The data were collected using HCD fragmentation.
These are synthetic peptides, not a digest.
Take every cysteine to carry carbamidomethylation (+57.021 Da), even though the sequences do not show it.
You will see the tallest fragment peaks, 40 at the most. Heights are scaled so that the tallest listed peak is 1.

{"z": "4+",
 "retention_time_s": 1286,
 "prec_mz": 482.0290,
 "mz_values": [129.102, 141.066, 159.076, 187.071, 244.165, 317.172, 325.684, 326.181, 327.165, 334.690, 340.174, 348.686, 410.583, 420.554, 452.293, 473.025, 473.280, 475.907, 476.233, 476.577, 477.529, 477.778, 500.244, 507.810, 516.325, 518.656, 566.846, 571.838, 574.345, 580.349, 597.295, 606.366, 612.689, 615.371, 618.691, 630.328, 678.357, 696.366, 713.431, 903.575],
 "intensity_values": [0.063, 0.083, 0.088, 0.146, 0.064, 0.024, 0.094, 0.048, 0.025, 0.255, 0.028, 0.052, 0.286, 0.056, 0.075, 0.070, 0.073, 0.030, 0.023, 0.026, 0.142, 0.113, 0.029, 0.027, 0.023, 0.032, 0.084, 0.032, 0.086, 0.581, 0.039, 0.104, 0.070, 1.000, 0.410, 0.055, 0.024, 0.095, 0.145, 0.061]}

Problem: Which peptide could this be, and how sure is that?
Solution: ADGQKPVPTQPLLKAHPK [confident, 99%]

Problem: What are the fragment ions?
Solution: [(244.165, "y2"), (580.349, "y5"), (903.575, "y8"), (452.293, "y8²⁺"), (516.325, "y9²⁺"), (566.846, "y10²⁺"), (615.371, "y11²⁺"), (410.583, "y11³⁺"), (713.431, "y13²⁺"), (518.656, "y14³⁺"), (618.691, "y17³⁺"), (187.071, "b2"), (500.244, "b5"), (597.295, "b6"), (696.366, "b7"), (348.686, "b7²⁺"), (129.102, "y1-H2O"), (507.810, "y9-NH3²⁺"), (606.366, "y11-H2O²⁺"), (678.357, "b7-H2O"), (340.174, "b7-NH3²⁺"), (159.076, "a2"), (477.529, "p-H2O⁴⁺"), (327.165, "int(PTQ)"), (477.778, "p-H2O⁴⁺ isotope")]

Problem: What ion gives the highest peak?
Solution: The signal at m/z 615.371 corresponds to y11²⁺, namely the last 11 residues (PTQPLLKAHPK), charge 2+.